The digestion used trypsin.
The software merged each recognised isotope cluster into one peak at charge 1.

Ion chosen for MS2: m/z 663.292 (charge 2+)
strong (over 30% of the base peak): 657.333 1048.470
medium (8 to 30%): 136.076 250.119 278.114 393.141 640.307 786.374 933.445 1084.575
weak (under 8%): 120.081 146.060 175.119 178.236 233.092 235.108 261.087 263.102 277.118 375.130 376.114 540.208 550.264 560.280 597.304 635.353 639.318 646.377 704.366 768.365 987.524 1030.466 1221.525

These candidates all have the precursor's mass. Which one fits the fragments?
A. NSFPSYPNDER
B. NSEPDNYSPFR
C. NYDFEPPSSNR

NYDFEPPSSNR, labeled C. Totals of matched b and y ions: 1 for A, 1 for B and 9 for C.

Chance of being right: 99%
Matched peaks:
120.081,imm(F)
136.076,imm(Y)
175.119,y1
235.108,DF-CO internal
250.119,a2
261.087,b2-NH3
263.102,DF internal
277.118,FE internal
278.114,b2
375.130,b3-H2O
376.114,b3-NH3
393.141,b3
540.208,b4
560.280,y5
639.318,y6-H2O
640.307,y6-NH3
657.333,y6
768.365,y7-H2O
786.374,y7
933.445,y8
1030.466,y9-H2O
1048.470,y9